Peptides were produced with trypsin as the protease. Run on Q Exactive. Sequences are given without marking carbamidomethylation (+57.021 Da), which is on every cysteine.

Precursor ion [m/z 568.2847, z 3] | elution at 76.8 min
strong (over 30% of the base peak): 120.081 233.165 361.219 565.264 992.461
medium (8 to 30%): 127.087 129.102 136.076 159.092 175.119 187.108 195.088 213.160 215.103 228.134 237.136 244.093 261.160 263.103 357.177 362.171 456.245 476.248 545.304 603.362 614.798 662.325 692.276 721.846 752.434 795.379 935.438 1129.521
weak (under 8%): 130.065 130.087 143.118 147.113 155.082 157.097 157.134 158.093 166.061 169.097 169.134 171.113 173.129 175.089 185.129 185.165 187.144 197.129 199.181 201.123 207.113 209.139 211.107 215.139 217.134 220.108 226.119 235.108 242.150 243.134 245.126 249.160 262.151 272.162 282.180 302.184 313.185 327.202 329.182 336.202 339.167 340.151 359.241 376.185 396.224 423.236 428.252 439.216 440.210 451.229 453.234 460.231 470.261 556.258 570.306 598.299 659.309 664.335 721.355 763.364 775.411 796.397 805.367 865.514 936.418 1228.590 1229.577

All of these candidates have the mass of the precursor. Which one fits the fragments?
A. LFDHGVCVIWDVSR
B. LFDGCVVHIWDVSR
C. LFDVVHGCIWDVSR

C (LFDVVHGCIWDVSR). Matching b and y ions: 12 for A, 12 for B and 18 for C.

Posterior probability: 99%
Peak assignments: [(120.081, "immonium F"), (158.093, "y1-NH3"), (159.092, "immonium W"), (169.097, "int(VS-H2O)"), (175.119, "y1"), (187.108, "int(VS)"), (195.088, "int(HG)"), (209.139, "int(VH-CO)"), (215.103, "int(DV)"), (233.165, "a2"), (235.108, "int(FD-CO)"), (237.136, "int(VH)"), (245.126, "y2-NH3"), (261.160, "b2"), (262.151, "y2"), (263.103, "int(FD)"), (336.202, "int(VVH)"), (361.219, "y3"), (362.171, "int(FDV)"), (376.185, "b3"), (451.229, "int(DVVH)"), (476.248, "y4"), (556.258, "y9-H2O^2+"), (565.264, "y9^2+"), (614.798, "y10^2+"), (662.325, "y5"), (664.335, "y11^2+"), (721.355, "b12^2+"), (721.846, "y12^2+"), (775.411, "y6"), (795.379, "y13^2+"), (935.438, "y7"), (992.461, "y8"), (1129.521, "y9"), (1228.590, "y10")]